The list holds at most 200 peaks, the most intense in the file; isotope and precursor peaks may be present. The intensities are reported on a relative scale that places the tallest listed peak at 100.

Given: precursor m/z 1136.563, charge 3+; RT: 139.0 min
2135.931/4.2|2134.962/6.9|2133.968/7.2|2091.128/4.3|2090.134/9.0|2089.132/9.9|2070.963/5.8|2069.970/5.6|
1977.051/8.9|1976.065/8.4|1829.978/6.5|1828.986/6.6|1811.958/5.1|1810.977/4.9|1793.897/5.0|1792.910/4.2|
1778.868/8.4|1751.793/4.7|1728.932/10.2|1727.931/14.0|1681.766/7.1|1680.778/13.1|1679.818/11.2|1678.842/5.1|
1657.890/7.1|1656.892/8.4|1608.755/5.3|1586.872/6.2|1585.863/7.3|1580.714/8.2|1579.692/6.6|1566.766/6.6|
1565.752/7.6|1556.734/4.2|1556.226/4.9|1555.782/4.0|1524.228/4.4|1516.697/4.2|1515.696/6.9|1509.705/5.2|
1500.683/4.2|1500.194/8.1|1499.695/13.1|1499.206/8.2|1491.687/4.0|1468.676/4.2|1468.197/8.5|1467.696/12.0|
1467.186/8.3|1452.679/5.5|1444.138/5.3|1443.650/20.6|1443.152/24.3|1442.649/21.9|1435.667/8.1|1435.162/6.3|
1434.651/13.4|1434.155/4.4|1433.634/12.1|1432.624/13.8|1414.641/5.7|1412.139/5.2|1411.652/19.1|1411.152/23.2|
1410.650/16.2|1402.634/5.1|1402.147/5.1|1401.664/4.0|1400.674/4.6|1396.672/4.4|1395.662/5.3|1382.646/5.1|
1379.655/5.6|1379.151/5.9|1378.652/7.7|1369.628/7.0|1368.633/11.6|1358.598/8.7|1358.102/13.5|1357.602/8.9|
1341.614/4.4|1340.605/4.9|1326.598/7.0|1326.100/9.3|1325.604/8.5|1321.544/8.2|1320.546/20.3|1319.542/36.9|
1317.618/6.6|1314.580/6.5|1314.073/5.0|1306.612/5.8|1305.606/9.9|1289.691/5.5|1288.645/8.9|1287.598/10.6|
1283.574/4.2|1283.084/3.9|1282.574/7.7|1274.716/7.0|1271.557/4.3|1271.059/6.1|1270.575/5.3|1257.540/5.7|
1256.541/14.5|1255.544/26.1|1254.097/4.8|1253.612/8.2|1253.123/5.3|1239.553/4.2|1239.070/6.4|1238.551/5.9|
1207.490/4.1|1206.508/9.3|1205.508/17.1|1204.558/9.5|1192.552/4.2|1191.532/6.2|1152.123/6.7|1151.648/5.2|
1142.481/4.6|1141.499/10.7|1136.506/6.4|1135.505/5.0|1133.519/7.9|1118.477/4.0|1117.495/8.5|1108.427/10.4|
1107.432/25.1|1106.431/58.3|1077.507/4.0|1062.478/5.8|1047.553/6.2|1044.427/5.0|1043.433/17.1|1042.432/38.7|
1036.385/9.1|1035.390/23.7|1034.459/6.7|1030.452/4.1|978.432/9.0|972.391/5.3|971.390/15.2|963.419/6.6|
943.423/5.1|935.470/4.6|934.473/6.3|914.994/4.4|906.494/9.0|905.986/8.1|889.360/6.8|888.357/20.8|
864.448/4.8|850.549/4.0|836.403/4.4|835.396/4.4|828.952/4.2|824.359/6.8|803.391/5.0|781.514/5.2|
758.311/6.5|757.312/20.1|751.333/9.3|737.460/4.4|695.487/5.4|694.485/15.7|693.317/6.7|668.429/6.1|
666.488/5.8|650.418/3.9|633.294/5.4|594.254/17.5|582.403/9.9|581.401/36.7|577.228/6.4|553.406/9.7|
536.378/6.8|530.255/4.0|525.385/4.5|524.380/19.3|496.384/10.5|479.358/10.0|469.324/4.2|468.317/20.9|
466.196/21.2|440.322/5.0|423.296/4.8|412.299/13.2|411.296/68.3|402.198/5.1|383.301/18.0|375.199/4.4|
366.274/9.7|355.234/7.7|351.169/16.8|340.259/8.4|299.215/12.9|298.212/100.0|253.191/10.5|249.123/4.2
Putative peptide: ALLLLGLSSGPDHPDVAATFINVAM[+15.9949]MYQDM[+15.9949]GK (0.95)
Modifications: oxidation on M25 and oxidation on M30 | Calculated monoisotopic mass: 3406.6611 Da | Cleavages seen: 22 of 31 | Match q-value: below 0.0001 | Observed mass: 3406.667 Da | Order taken from the database: A1-L3, G10-H13, P14-V16, M30-K32
Fragment assignments:
m/z 249.12: internal TF
m/z 298.21: b3+
m/z 299.22: b3+ 13C
m/z 340.26: internal LLL
m/z 351.17: y3+
m/z 375.20: internal FIN
m/z 383.30: a4+
m/z 402.20: y4-CH4SO+
m/z 411.30: b4+
m/z 412.30: b4+ 13C
m/z 466.20: y4+
m/z 496.38: a5+
m/z 524.38: b5+
m/z 525.39: b5+ 13C
m/z 530.26: y5-CH4SO+
m/z 553.41: a6+
m/z 577.23: y5-NH3+
m/z 581.40: b6+
m/z 582.40: b6+ 13C
m/z 594.25: y5+
m/z 666.49: a7+
m/z 693.32: y6-CH4SO+
m/z 694.49: b7+
m/z 695.49: b7+ 13C
m/z 757.31: y6+
m/z 758.31: y6+ 13C
m/z 781.51: b8+
m/z 824.36: y7-CH4SO+
m/z 828.95: b17++
m/z 888.36: y7+
m/z 889.36: y7+ 13C
m/z 905.99: b19-H2O++
m/z 906.49: b19-H2O++ 13C
m/z 914.99: b19++
m/z 971.39: y8-CH4SO+
m/z 972.39: y8-CH4SO+ 13C
m/z 1035.39: y8+
m/z 1036.39: y8+ 13C
m/z 1042.43: y9-CH4SO+
m/z 1043.43: y9-CH4SO+ 13C
m/z 1106.43: y9+
m/z 1107.43: y9+ 13C
m/z 1108.43: y9+ 13C2
m/z 1141.50: y10-CH4SO+
m/z 1205.51: y10+
m/z 1206.51: y10+ 13C
m/z 1255.54: y11-CH4SO+
m/z 1256.54: y11-CH4SO+ 13C
m/z 1257.54: y11-CH4SO+ 13C2
m/z 1270.58: y23++
m/z 1274.72: b13+
m/z 1314.07: y24++
m/z 1314.58: y24++ 13C
m/z 1319.54: y11+
m/z 1320.55: y11+ 13C
m/z 1321.54: y11+ 13C2
m/z 1325.60: y25-CH4SO++
m/z 1326.10: y25-CH4SO++ 13C
m/z 1326.60: y25-CH4SO++ 13C2
m/z 1357.60: y25++
m/z 1358.10: y25++ 13C
m/z 1358.60: y25++ 13C2
m/z 1368.63: y12-CH4SO+
m/z 1369.63: y12-CH4SO+ 13C
m/z 1410.65: y27-CH4SO++
m/z 1411.15: y27-CH4SO++ 13C
m/z 1411.65: y27-CH4SO++ 13C2
m/z 1432.62: y12+
m/z 1433.63: y12+ 13C
m/z 1442.65: y27++
m/z 1443.15: y27++ 13C
m/z 1443.65: y27++ 13C2
m/z 1515.70: y13-CH4SO+
m/z 1516.70: y13-CH4SO+ 13C
m/z 1579.69: y13+
m/z 1585.86: b16+
m/z 1586.87: b16+ 13C
m/z 1656.89: b17+
m/z 1657.89: b17+ 13C
m/z 1727.93: b18+
m/z 1728.93: b18+ 13C
m/z 1751.79: y15+
m/z 1810.98: b19-H2O+
m/z 1828.99: b19+
m/z 1829.98: b19+ 13C
m/z 2069.97: y19-CH4SO+
m/z 2070.96: y19-CH4SO+ 13C
m/z 2089.13: b21+
m/z 2090.13: b21+ 13C
m/z 2091.13: b21+ 13C2
m/z 2133.97: y19+
m/z 2134.96: y19+ 13C

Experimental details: The sample under study is from Arabidopsis thaliana. Digestion was done with trypsin. Instrument used: Q Exactive Plus.